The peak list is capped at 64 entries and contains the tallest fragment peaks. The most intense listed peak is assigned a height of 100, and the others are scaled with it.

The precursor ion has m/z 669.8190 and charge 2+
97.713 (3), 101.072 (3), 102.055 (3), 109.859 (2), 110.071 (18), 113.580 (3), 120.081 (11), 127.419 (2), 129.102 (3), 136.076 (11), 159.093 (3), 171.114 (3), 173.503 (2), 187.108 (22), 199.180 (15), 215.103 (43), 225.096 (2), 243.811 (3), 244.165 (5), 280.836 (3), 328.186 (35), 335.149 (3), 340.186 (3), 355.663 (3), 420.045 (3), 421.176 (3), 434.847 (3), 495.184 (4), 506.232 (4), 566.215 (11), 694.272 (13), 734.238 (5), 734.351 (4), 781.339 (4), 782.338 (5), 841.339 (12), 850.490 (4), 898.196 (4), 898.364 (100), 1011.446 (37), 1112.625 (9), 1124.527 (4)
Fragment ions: imm. Q at 101.07, imm. F at 120.08, internal-IG at 171.11, a2 at 187.11, b2 at 215.10, b3 at 328.19, y2 at 335.15, y6^2 at 421.18, y3 at 495.18, y8^2 at 506.23, y4 at 566.22, y5 at 694.27, y6 at 841.34, y7 at 898.36, y8 at 1011.45, y9 at 1124.53
Peptide candidates: {"DVIIGFQAC(+57.02)C(+57.02)R": "99%"}
Monoisotopic mass: 1337.6220 Da
Error: +1.1 ppm
Intensity explained: 71%
From protein: Myosin-9 (MYH9, P35579)
Species: Homo sapiens
Residues whose order the peaks leave open: D1-V2, C10-R11

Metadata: The specimen is from Homo sapiens. Method used for fragmentation: HCD.